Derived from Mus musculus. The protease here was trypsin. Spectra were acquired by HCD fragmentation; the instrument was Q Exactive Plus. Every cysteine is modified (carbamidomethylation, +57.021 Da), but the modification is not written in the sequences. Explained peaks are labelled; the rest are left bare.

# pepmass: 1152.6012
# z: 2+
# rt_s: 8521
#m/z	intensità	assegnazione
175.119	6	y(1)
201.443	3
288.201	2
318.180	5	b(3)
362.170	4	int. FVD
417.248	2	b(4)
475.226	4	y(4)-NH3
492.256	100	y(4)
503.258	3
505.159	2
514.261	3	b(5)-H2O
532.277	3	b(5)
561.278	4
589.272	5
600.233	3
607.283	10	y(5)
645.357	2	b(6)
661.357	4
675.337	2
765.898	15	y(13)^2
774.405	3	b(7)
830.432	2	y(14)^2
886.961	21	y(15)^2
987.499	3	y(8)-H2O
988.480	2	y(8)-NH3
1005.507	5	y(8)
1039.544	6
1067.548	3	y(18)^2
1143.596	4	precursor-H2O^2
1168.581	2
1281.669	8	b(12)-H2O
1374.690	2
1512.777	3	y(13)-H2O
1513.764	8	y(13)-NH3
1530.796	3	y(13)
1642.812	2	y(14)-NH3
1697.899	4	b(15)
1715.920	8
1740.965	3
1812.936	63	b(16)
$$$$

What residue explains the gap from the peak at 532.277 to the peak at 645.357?
Spacing 113.080 -> leucine or isoleucine (L/I), residue mass 113.084.

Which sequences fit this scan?
AVFVDLEPTVIDEIRN(+0.98)GPYR (high, 98%)

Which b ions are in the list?
b3, b4, b5, b6, b7, b15 and b16.